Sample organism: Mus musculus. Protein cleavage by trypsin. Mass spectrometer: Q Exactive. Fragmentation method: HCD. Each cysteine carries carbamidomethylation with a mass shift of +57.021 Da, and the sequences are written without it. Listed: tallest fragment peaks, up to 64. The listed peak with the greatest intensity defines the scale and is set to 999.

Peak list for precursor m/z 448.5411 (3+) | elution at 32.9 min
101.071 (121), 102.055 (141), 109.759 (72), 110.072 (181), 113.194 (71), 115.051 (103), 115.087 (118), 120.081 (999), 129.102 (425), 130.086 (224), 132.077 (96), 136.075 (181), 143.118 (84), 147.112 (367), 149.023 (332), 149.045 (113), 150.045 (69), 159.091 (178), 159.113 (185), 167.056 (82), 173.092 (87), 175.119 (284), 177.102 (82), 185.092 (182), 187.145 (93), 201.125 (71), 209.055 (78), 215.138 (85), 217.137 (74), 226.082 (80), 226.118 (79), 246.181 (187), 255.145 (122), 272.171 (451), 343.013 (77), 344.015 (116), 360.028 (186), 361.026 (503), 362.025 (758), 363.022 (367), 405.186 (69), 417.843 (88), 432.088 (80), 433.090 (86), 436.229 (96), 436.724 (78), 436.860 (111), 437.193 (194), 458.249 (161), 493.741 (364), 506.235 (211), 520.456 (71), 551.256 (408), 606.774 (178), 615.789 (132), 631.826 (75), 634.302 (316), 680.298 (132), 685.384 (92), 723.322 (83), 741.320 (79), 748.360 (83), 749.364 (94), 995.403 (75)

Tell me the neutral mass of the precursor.
Computed: 1342.601 Da. Method: (m/z − 1.00728) × 3.

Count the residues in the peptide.
Residue count: 10.

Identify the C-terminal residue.
Residue: arginine (R).

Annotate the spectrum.
175.119 = y1 +R, 272.171 = y2 +P, 458.249 = y3 +W, 436.229 = y6++ +REQ, 493.741 = y7++ +D, 551.256 = y8++ +D, 255.145 = y2-NH3, 606.774 = y9-NH3++, 226.082 = b2-NH3, 101.071 = imm(Q), 102.055 = imm(E), 159.091 = imm(W)

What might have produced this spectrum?
NQDDREQWPR, very high